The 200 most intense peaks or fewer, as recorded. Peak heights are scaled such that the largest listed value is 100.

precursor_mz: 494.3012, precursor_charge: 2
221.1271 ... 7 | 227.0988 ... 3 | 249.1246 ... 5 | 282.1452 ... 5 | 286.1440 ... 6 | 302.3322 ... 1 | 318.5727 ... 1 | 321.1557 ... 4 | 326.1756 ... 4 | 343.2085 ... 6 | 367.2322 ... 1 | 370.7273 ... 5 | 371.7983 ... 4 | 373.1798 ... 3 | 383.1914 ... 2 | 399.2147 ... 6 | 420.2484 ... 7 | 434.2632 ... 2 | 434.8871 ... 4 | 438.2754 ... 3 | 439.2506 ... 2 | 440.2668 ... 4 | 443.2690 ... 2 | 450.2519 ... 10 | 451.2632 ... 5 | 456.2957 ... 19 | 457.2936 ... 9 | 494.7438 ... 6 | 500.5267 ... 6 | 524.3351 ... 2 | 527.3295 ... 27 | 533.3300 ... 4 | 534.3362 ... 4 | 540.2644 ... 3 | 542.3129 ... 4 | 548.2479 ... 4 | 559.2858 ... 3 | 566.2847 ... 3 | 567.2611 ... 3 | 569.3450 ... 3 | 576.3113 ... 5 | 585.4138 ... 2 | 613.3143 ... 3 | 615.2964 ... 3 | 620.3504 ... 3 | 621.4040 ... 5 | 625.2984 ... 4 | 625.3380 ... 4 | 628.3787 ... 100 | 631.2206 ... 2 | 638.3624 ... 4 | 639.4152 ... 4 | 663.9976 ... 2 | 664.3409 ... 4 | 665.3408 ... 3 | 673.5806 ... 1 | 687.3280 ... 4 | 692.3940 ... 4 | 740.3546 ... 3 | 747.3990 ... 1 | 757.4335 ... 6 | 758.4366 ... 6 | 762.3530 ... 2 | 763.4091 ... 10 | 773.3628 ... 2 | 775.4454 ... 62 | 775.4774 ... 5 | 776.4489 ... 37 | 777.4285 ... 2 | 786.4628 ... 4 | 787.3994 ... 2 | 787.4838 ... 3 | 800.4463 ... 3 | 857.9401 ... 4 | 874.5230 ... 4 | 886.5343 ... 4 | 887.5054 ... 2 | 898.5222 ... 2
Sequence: LVFTALPAR
Confidence: very high, 99%
Runners-up: none in contention
PTMs: none; Molecular formula: C47H78N12O11; Theoretical neutral mass: 986.5913 Da; Precursor mass error: -3.5 ppm; Explained intensity: 54%; Cleavages seen: 6 of 8; From protein: glutathione transferase (CCNA_02936, A0A0H3CAC6); Location: 113-121; Organism: Caulobacter vibrioides; Neutral mass: 986.588 Da
Ion assignments: int(FT-CO) 221.1271, int(FT) 249.1246, y3 343.2085, b4-H2O 443.2690, y4 456.2957, y5 527.3295, y6 628.3787, y7-H2O 757.4335, y7-H2O 13C 758.4366, y7 775.4454, y7 13C 776.4489, y8 874.5230

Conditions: Organism: Caulobacter vibrioides NA1000. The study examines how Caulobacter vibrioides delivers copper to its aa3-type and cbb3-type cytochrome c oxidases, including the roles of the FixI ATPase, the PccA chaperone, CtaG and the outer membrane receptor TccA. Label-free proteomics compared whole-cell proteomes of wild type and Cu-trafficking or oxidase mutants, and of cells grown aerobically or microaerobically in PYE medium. The sample: strain: NA1000; material: whole cells. Proteins were digested with trypsin. Spectrometer: timsTOF Pro.